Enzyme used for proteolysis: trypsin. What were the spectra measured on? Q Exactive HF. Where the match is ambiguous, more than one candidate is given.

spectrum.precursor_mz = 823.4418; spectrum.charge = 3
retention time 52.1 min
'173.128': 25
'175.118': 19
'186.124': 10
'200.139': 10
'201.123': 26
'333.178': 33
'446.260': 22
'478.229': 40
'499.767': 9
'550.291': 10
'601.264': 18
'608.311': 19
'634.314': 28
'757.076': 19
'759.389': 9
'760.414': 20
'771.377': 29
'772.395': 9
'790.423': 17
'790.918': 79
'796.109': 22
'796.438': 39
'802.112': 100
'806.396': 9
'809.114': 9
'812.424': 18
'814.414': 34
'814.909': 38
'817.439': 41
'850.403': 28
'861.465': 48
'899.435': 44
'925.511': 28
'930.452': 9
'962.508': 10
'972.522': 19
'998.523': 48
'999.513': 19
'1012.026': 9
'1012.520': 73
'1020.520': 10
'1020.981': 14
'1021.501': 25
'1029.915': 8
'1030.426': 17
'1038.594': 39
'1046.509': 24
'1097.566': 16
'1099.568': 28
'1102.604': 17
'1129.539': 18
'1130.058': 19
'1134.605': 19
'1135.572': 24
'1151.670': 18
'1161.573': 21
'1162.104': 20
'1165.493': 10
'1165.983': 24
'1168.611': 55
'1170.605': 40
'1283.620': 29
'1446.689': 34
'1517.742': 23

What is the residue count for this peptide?
Its length is 22 residues.

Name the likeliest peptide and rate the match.
1. VTPQRTEIILM[Oxidation]ATHTQSVLGEK [0.99]

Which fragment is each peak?
  333.178 y3
  446.260 y4
  760.414 y7
  861.465 y8
  998.523 y9
  499.767 y9 2+
  1099.568 y10
  550.291 y10 2+
  1170.605 y11
  1134.605 y20 2+
  790.423 y21 3+
  201.123 b2
  812.424 b7
  925.511 b8
  1038.594 b9
  1151.670 b10
  962.508 b17 2+
  1012.026 b18 2+
  1102.604 y20-CH4SO 2+
  173.128 a2
  802.112 precursor-CH4SO 3+
  817.439 precursor-H2O 3+